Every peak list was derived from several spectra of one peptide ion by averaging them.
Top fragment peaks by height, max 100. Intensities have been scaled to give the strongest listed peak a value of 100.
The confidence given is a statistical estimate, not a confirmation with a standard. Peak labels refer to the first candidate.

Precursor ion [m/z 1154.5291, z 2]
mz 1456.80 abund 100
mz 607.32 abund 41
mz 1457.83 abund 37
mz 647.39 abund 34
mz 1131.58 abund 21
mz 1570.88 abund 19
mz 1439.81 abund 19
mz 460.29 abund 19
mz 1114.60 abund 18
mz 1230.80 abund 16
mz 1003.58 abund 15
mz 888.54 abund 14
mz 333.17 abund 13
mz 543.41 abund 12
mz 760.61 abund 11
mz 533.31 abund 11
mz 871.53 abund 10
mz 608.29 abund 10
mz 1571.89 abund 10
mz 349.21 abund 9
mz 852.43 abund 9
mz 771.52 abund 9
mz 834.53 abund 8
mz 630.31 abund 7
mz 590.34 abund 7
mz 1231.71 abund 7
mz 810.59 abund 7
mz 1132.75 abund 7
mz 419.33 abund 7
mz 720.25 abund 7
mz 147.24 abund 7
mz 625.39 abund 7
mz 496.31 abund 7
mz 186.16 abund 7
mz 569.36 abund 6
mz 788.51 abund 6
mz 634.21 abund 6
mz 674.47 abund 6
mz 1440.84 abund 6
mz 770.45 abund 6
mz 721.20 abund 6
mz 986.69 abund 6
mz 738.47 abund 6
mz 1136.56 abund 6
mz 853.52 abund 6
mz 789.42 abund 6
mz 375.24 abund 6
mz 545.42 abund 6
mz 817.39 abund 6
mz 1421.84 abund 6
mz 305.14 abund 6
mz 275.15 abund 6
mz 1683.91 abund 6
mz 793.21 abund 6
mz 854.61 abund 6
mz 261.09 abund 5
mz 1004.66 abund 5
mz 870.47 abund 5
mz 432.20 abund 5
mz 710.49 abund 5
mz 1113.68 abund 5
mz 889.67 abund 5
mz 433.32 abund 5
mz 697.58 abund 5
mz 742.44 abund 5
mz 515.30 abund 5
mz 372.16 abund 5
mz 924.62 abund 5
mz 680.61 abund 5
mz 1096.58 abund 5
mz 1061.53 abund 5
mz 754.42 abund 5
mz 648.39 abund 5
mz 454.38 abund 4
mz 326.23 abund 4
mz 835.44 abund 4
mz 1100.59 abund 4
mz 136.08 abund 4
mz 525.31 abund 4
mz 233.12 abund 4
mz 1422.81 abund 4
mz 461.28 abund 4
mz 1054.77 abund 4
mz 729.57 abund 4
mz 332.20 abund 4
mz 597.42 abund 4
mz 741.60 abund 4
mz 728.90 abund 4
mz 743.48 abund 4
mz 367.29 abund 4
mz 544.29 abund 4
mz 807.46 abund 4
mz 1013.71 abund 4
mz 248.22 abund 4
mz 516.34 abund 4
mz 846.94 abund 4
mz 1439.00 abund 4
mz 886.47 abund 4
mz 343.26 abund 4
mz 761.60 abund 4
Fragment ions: 147.24 (y1), 248.22 (y2), 305.14 (y3), 419.33 (y4), 533.31 (y5), 647.39 (y6), 760.61 (y7), 888.54 (y8), 1003.58 (y9), 1131.58 (y10), 1230.80 (y11), 1456.80 (y13), 728.90 (y13²⁺), 1570.88 (y14), 1683.91 (y15), 625.39 (b5), 738.47 (b6), 852.43 (b7), 515.30 (y5-H2O), 630.31 (y6-NH3), 742.44 (y7-H2O), 870.47 (y8-H2O), 871.53 (y8-NH3), 1113.68 (y10-H2O), 1114.60 (y10-NH3), 1439.81 (y13-NH3), 275.15 (b2-H2O), 332.20 (b3-H2O), 333.17 (b3-NH3), 460.29 (b4-H2O), 607.32 (b5-H2O), 834.53 (b7-H2O), 1061.53 (b9-NH3), 710.49 (a6), 136.08 (immonium Y), 648.39 (y6 M+1), 761.60 (y7 M+1), 853.52 (b7 M+1), 889.67 (y8 M+1), 1004.66 (y9 M+1), 1132.75 (y10 M+1), 1231.71 (y11 M+1), 1440.84 (y13-NH3 M+1), 1457.83 (y13 M+1), 1571.89 (y14 M+1)
Call: EYGQM[Oxidation]LNPEVQDQINNNGTK, 99%
PTMs: oxidation on M5
Calculated mass: 2307.0437 Da
Order not fixed by the main ion series: E1-M5, P8-E9

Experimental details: The sample material stems from Zea mays. Method used for fragmentation: HCD. Low-resolution MS/MS; allow 0.5 m/z on fragment masses.